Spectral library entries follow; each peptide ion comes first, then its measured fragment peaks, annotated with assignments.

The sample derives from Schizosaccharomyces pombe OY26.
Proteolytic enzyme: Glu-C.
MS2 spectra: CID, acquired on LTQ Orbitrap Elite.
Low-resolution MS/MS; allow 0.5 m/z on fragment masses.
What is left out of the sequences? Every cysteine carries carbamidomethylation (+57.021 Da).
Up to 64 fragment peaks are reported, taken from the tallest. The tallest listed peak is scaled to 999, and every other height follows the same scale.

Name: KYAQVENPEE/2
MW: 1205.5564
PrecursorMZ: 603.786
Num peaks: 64
195.22 54
199.18 70
227.03 249
229.19 64
259.02 92 y(2)-H2O
339.14 76
355.19 54
356.08 223 y(3)-H2O
357.25 108
363.19 106 b(3)
374.14 880 y(3)
375.15 149 y(3) M+1
429.38 69
442.30 86
452.19 110
453.16 77
456.34 52
457.26 86
462.32 70
465.99 173
470.22 251 y(4)-H2O
471.21 87 y(4)-H2O M+1
474.25 171 b(4)-NH3
486.22 64
488.19 371 y(4)
489.20 98 y(4) M+1
491.19 186 b(4)
508.52 63
516.32 181
521.08 68
521.86 218
524.24 91
530.46 290 b(9)++
546.33 75
554.08 76
555.15 53
558.47 120
559.55 66
562.40 60 a(5)
563.48 64
567.00 55
568.12 89
569.17 91
572.20 108 b(5)-H2O
573.26 175 b(5)-NH3
574.19 83 b(5)-NH3 M+1
617.20 70 y(5)
702.43 67 b(6)-NH3
716.30 226 y(6)
717.38 108 y(6) M+1
719.34 605 b(6)
720.36 144 b(6) M+1
737.92 52
798.24 71
816.35 164 b(7)-NH3
817.43 55 b(7)-NH3 M+1
833.34 999 b(7)
834.35 445 b(7) M+1
839.38 98
844.32 90 y(7)
917.38 68
931.43 85
1059.49 325 b(9)
1060.49 148
Conf.: secure, 99%

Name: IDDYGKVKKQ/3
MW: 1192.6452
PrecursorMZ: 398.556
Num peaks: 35
129.97 28
148.11 15
183.25 22
200.95 18
229.06 31 b(2)
305.67 14
314.23 18
334.51 10
344.21 30
349.89 12
363.08 11
371.38 11
425.82 109 y(7)++
426.42 28
438.77 11
467.32 23
468.08 12
474.63 30
483.50 395 y(8)++
484.45 16
487.02 15
495.76 119
499.53 22
502.43 15
507.28 28 b(4)
510.29 18
515.69 42
523.31 29
524.28 485 b(9)++
524.89 42
532.14 110 y(9)-H2O++ or y(9)-NH3++
533.24 47
540.99 999 y(9)++
541.94 37
627.47 34
Conf.: secure, 99%

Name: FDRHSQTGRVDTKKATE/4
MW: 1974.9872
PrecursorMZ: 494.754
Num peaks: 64
260.96 140
264.50 149
269.09 117
278.77 159 b(4)++
321.26 113
330.22 167
332.95 177
339.19 425
340.05 150
377.14 141
397.12 163
419.25 142 b(3)
420.30 145
422.49 122
424.81 130
428.08 470
429.44 412
433.05 123
434.07 637 b(11)+++
440.40 153
442.73 244
445.29 417
447.13 241
449.38 763
451.24 154
453.67 572
457.18 453
458.37 999
462.62 413
467.19 115
468.44 170
510.40 112
519.36 213
530.09 189
535.07 161
541.63 169
543.90 296
547.30 128
553.10 259 y(10)++ or b(14)+++
556.21 283 b(4)
566.18 119
570.90 322
572.07 195
576.72 354
586.20 165
586.94 160
594.33 153
595.40 199
598.74 235
603.34 499 y(11)++
603.99 223
604.67 369
607.97 345
610.60 619 y(16)+++ or b(16)+++
617.09 136
628.51 245
641.72 295
650.21 581 b(11)++
650.92 526
667.52 252 y(12)++
677.39 137 y(6)
685.35 164
711.10 124 y(13)++
765.03 164 b(13)++
Conf.: secure, 99%

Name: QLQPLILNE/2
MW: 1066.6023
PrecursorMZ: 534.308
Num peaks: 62
228.19 88
229.31 20
242.26 15
245.16 38 y(2)-NH3
262.03 71 y(2)
340.11 28
341.16 15
347.09 10
352.21 26 b(3)-H2O
353.35 23
357.18 18
358.13 102 y(3)-NH3
370.24 86 b(3)
375.17 498 y(3)
376.30 42 y(3) M+1
403.90 11
426.14 13
436.33 14
444.90 10
461.44 20
469.34 14
475.30 14
488.30 71 y(4)
489.29 13 y(4) M+1
498.05 19
499.24 25
506.30 21
519.11 34
563.38 18
565.77 17
580.41 80 b(5)
581.71 11
592.82 15
593.72 14
606.30 13
608.99 13
627.02 14
631.34 10
649.02 12
653.51 25
654.16 15
655.24 14
662.25 19
663.15 11
665.68 12
675.42 42 b(6)-H2O
676.34 33
678.60 12
679.44 11
681.37 15
693.41 999 b(6)
694.43 110 b(6) M+1
698.43 159 y(6)
699.67 20
726.40 17
735.75 19
792.21 18
806.48 132 b(7)
807.46 16 b(7) M+1
848.78 12
920.62 36 b(8)
921.51 17
Conf.: secure, 99%

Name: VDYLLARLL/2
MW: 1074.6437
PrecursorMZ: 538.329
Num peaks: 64
215.07 51 b(2)
245.12 82 y(2)
246.22 21
249.13 60
277.18 54
281.02 134
282.01 91
283.06 230
378.13 294 b(3)
379.16 21 b(3) M+1
390.08 30
392.22 55
393.42 21
401.29 264 y(3)
402.27 79 y(3) M+1
407.14 24
407.80 21
416.21 179 b(7)++
417.03 77
423.47 19
425.33 26
431.50 123 y(7)++
445.29 110
446.25 72
450.28 19
459.02 157
463.29 150 a(4)
464.31 53
466.12 21
471.58 24
472.40 999 y(4)
473.32 228 y(4) M+1
489.46 36
491.27 187 b(4)
492.20 41 b(4) M+1
493.28 22
494.17 25
502.29 27
503.10 27
505.21 352
506.24 55
510.33 22
521.94 48
523.13 29
558.48 21
576.73 94
585.47 909 y(5)
586.41 272 y(5) M+1
604.32 294 b(5)
605.37 67 b(5) M+1
657.35 20 b(6)-H2O
668.94 27
675.34 127 b(6)
676.45 22 b(6) M+1
698.51 242 y(6)
699.53 93 y(6) M+1
831.51 212 b(7)
832.48 87 b(7) M+1
861.62 171 y(7)
862.56 61 y(7) M+1
927.90 42
944.52 167 b(8)
945.63 84 b(8) M+1
976.69 24 y(8)
Conf.: secure, 99%